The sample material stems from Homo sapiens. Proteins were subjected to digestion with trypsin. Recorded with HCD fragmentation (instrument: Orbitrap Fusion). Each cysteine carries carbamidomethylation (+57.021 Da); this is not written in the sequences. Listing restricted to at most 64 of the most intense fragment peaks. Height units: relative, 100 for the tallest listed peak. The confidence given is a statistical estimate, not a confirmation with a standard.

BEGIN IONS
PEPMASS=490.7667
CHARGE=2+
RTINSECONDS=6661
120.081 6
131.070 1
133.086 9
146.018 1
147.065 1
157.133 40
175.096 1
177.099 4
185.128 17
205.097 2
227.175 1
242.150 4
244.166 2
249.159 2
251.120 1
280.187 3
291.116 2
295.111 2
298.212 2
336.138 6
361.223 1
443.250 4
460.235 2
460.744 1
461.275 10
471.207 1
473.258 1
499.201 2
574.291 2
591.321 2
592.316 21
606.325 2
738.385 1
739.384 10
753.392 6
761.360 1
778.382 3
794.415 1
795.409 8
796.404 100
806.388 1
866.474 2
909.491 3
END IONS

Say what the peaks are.
120.081: immonium F, 157.133: a2, 185.128: b2, 205.097: internal GF, 242.150: b3, 295.111: internal MY, 298.212: y2, 336.138: internal GFM, 461.275: y3, 499.201: internal GFMY, 592.316: y4, 739.384: y5, 796.404: b7, 909.491: y7

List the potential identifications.
ALGFMYIR(+10.01) (very high)

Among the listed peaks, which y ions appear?
y2, y3, y4, y5 and y7.

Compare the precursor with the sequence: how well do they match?
Compared with the calculated m/z (490.7667), the error amounts to 0.0 ppm.

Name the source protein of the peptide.
Pre-mRNA-splicing factor 38B (PRPF38B, Q5VTL8), residues 159 to 166.

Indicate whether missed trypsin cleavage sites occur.
None.